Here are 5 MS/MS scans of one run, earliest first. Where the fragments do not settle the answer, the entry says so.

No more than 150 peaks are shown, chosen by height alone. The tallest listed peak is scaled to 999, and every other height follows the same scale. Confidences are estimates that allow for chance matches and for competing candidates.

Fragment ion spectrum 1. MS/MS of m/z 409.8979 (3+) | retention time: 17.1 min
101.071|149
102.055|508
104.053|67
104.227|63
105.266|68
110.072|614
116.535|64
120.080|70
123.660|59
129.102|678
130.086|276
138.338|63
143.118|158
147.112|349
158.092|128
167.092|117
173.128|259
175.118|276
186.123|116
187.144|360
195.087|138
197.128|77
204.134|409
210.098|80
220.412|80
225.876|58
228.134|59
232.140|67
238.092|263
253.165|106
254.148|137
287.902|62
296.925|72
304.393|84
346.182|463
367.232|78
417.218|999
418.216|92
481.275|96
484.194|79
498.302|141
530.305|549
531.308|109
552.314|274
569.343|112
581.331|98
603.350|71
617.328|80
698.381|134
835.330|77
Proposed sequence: (+43.01)-VKLNAELANGR [85%]
Theoretical neutral mass: 1226.6731 Da; Error: -1.0 ppm; Bond coverage: 7 of 10; Measured neutral mass: 1226.672 Da
Annotation:
y1 +R 175.118
y2 +G 232.140
y3 +N 346.182
y4 +A 417.218
y5 +L 530.305
b4 498.302
b5 +A 569.343
b6 +E 698.381
y1-NH3 158.092
b2-H2O 253.165
b2-NH3 254.148
b3-NH3 367.232
b4-NH3 481.275
b5-NH3 552.314
Imm-E 102.055
y5 iso1 531.308

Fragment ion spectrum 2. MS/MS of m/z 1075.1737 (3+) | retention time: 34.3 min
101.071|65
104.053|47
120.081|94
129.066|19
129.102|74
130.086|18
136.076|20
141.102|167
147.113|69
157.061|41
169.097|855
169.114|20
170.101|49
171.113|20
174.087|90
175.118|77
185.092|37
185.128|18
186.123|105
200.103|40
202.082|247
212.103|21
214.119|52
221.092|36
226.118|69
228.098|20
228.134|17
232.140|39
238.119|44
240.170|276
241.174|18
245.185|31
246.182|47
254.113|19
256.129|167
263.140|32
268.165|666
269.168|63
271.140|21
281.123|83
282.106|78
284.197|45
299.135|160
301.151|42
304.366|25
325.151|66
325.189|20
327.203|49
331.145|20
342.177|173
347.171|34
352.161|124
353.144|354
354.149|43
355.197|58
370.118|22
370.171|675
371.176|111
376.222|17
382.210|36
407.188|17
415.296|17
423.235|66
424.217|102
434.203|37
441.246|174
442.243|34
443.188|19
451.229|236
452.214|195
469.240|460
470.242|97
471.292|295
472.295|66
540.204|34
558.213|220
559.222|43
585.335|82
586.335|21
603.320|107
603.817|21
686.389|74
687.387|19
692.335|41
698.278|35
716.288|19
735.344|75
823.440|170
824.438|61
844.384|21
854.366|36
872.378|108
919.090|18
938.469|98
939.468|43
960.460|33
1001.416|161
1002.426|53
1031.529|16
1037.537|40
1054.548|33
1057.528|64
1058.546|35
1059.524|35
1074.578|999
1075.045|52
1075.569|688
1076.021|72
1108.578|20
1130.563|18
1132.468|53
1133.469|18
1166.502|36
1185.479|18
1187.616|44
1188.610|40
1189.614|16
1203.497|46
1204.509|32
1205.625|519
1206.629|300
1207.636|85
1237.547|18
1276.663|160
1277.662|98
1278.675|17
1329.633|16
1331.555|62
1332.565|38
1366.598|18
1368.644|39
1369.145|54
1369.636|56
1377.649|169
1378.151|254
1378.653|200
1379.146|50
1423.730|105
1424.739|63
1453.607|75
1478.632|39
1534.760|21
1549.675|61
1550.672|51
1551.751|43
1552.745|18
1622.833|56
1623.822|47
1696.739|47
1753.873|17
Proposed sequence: NSPAVPGGSGSDGTGVEMAQFAPAVDHTNPQVK picked at isotope +1 [99%]
Theoretical neutral mass: 3221.5048 Da; Bond coverage: 18 of 32; Measured neutral mass: 3222.499 Da (M+1 peak)
Annotation:
y1 +K 147.113
y2 +V 246.182
y4 +PQ 471.292
y5 +N 585.335
y6 +T 686.389
y7 +H 823.440
y8 +D 938.469
y9 +V 1037.537
y10 +A 1108.578
y11 +P 1205.625
y11²⁺ 603.320
y12 +A 1276.663
y13 +F 1423.730
y15 +AQ 1622.833
y16 +M 1753.873
y28²⁺ 1377.649
b2 +NS 202.082
b3 +P 299.135
b4 +A 370.171
b5 +V 469.240
y1-H2O 129.102
y1-NH3 130.086
y11-H2O 1187.616
y14-NH3 1534.760
y28-H2O²⁺ 1368.644
b3-H2O 281.123
b3-NH3 282.106
b4-H2O 352.161
b4-NH3 353.144
b5-H2O 451.229
b5-NH3 452.214
b14-H2O 1166.502
a2 174.087
a3 271.140
a4 342.177
a5 441.246
int PA-CO 141.102
int PA 169.097
int AV 171.113
int SP 185.092
int AQ 200.103
int NP 212.103
int PQ 226.118
int QV 228.134
int SPA-H2O 238.119
int SPA 256.129
int PAV 268.165
int PQV 325.189
int MAQ 331.145
int AQF 347.171
int SPAV 355.197
int PGGSGS 443.188
Imm-Q 101.071
Imm-M 104.053
Imm-F 120.081
int PA iso1 170.101
int PAV iso1 269.168
b4-NH3 iso1 354.149
b4 iso1 371.176
b5 iso1 470.242
y4 iso1 472.295
y5 iso1 586.335
y11²⁺ iso1 603.817
y6 iso1 687.387
y7 iso1 824.438
y8 iso1 939.468
y11-H2O iso1 1188.610
y11-H2O iso2 1189.614
y11 iso1 1206.629
y11 iso2 1207.636
y12 iso1 1277.662
y12 iso2 1278.675
y28-H2O²⁺ iso1 1369.145
y28-H2O²⁺ iso2 1369.636
y28²⁺ iso1 1378.151
y28²⁺ iso2 1378.653
y28²⁺ iso3 1379.146
y13 iso1 1424.739
y15 iso1 1623.822

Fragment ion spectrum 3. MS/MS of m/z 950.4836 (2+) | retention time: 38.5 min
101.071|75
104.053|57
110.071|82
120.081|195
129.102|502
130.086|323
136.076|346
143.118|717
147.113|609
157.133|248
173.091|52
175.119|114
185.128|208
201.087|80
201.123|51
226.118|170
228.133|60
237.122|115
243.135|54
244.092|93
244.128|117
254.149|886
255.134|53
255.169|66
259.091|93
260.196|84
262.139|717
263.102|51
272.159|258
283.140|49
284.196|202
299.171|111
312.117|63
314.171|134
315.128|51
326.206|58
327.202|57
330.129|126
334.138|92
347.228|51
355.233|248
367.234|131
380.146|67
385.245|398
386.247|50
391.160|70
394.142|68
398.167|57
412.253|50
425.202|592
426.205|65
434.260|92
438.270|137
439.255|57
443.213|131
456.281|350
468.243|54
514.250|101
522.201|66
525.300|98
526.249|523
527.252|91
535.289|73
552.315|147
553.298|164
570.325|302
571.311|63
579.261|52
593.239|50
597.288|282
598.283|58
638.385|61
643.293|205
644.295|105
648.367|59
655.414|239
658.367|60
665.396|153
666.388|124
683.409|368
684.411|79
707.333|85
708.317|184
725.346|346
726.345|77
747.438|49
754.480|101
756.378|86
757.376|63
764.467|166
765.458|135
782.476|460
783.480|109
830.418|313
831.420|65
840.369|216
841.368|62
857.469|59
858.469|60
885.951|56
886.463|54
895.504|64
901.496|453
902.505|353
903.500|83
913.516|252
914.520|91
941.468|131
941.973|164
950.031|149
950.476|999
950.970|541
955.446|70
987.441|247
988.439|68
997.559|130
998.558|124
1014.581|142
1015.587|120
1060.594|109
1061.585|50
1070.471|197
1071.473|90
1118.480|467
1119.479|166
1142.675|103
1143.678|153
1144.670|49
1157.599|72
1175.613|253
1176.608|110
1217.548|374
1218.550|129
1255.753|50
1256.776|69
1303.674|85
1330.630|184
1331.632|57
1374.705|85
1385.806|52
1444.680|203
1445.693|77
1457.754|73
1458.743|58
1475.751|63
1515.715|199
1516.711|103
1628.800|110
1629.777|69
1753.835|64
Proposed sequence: E(+14.02)KLANLVMFDQATYDK [50%]; or EK(+14.02)LANLVMFDQATYDK [40%]
Measured neutral mass: 1898.953 Da
Annotation, assuming the first:
y1 +K 147.113
y2 +D 262.139
y3 +Y 425.202
y4 +T 526.249
y5 +A 597.288
y6 +Q 725.346
y7 +D 840.369
y8 +F 987.441
y9 +M 1118.480
y10 +V 1217.548
y11 +L 1330.630
y12 +N 1444.680
y13 +A 1515.715
y14 +L 1628.800
b2 +E(+14.02)K 272.159
b3 +L 385.245
b4 +A 456.281
b5 +N 570.325
b6 +L 683.409
b7 +V 782.476
b8 +M 913.516
b9 +F 1060.594
b10 +D 1175.613
b11 +Q 1303.674
b12 +A 1374.705
b13 +T 1475.751
b15 +YD 1753.835
y1-H2O 129.102
y1-NH3 130.086
y2-H2O 244.128
y6-H2O 707.333
y6-NH3 708.317
b2-H2O 254.149
b2-NH3 255.134
b3-H2O 367.234
b4-H2O 438.270
b4-NH3 439.255
b5-H2O 552.315
b5-NH3 553.298
b6-H2O 665.396
b6-NH3 666.388
b7-H2O 764.467
b8-H2O 895.504
b10-H2O 1157.599
b13-H2O 1457.754
a6 655.414
a7 754.480
precursor-H2O²⁺ 941.468
precursor²⁺ 950.476
int LA-CO 157.133
int AT 173.091
int LA 185.128
int NL 228.133
int DQ 244.092
int FD 263.102
int LAN 299.171
int DQA 315.128
int NLV 327.202
int TYD 380.146
int FDQ 391.160
int MFD 394.142
int LANL 412.253
int MFDQ 522.201
Imm-Q 101.071
Imm-M 104.053
Imm-F 120.081
Imm-Y 136.076
b3 iso1 386.247
y3 iso1 426.205
y4 iso1 527.252
b6 iso1 684.411
y6 iso1 726.345
b7 iso1 783.480
y7 iso1 841.368
b8 iso1 914.520
precursor-H2O²⁺ iso1 941.973
precursor²⁺ iso1 950.970
y8 iso1 988.439
y9 iso1 1119.479
b10 iso1 1176.608
y10 iso1 1218.550
y11 iso1 1331.632
y12 iso1 1445.693
y13 iso1 1516.711

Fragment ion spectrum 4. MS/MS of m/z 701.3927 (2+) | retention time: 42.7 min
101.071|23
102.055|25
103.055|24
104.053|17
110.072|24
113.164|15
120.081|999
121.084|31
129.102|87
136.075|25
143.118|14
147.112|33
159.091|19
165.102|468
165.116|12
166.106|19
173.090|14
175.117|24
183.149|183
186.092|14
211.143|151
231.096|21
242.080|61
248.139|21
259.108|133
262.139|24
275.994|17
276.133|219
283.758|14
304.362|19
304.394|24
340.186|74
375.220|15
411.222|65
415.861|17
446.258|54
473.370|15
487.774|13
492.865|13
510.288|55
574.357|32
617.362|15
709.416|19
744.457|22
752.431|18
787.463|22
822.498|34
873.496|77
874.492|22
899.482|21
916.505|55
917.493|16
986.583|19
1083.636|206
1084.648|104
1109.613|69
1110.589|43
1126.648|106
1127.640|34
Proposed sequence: FQPLEAVK(+43.01)AIDK [85%]
Theoretical neutral mass: 1400.7664 Da; Error: +3.2 ppm; Bond coverage: 8 of 11; Measured neutral mass: 1400.771 Da
Annotation:
y1 +K 147.112
y2 +D 262.139
y3 +I 375.220
y4 +A 446.258
y5 +K(+43.01) 617.362
y7 +AV 787.463
y8 +E 916.505
y10 +PL 1126.648
b2 +FQ 276.133
y1-H2O 129.102
y8-NH3 899.482
y10-NH3 1109.613
b2-NH3 259.108
a2 248.139
int PL-CO 183.149
int PL 211.143
int PLE 340.186
int PLEA 411.222
int PLEAV 510.288
Imm-Q 101.071
Imm-E 102.055
Imm-F 120.081
Imm-F iso1 121.084

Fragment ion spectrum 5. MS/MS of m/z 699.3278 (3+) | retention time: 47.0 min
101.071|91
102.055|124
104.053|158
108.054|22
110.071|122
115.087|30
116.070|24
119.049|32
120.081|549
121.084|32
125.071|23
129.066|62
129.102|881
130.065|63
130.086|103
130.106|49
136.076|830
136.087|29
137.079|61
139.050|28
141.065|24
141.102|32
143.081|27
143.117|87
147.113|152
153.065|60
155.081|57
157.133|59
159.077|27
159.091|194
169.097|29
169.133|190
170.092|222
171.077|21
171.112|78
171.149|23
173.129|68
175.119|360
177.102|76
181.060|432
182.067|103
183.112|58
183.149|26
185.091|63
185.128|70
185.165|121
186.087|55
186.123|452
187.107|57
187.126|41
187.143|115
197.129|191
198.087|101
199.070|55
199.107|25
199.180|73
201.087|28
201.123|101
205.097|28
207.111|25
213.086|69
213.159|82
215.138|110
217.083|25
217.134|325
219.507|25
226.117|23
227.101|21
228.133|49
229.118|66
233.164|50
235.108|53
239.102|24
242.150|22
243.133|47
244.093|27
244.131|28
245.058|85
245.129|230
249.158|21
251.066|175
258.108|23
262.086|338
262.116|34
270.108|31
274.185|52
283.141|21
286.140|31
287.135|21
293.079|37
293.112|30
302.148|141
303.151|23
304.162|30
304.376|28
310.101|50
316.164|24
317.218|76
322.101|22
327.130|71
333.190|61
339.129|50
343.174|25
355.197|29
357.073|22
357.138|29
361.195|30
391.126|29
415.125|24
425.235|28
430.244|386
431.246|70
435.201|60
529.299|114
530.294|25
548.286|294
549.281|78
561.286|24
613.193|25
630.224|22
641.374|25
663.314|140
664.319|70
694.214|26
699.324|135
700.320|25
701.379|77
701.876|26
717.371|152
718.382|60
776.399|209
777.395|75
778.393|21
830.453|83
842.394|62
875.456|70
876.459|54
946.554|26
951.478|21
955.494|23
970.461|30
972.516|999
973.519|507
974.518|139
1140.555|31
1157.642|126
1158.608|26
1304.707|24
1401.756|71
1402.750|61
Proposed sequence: NM(+15.99)EN(+0.98)GMPFGKPVLDLMER picked at isotope +1 [90%]
Theoretical neutral mass: 2093.9584 Da; Bond coverage: 13 of 17; Measured neutral mass: 2094.962 Da (M+1 peak)
Annotation:
y1 +R 175.119
y2 +E 304.162
y3 +M 435.201
y4 +L 548.286
y5 +D 663.314
y6 +L 776.399
y7 +V 875.456
y8 +P 972.516
y10 +GK 1157.642
y11 +F 1304.707
y12 +P 1401.756
y12²⁺ 701.379
b2 +NM(+15.99) 262.086
b3 +E 391.126
b6 +N(+0.98)GM 694.214
y2-NH3 287.135
y8-NH3 955.494
b2-CH4SO 198.087
b2-NH3 245.058
b3-CH4SO 327.130
int PFG 302.148
int FGK 333.190
int PFGK 430.244
Imm-E 102.055
Imm-M 104.053
Imm-F 120.081
Imm-F iso1 121.084
int PFG iso1 303.151
int PFGK iso1 431.246
y5 iso1 664.319
y12²⁺ iso1 701.876
y6 iso1 777.395
y6 iso2 778.393
y7 iso1 876.459
y8 iso1 973.519
y8 iso2 974.518
y12 iso1 1402.750

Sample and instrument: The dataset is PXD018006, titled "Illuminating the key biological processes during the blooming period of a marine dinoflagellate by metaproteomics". Origin (species): Prorocentrum donghaiense. Conditions of this sample: material: cells (field phytoplankton); setting: coastal sea, dinoflagellate bloom area; extract: tryptic peptides, high-pH reversed-phase fraction. The digesting enzyme was trypsin. Acquisition details: instrument Q Exactive HF, fragmentation HCD.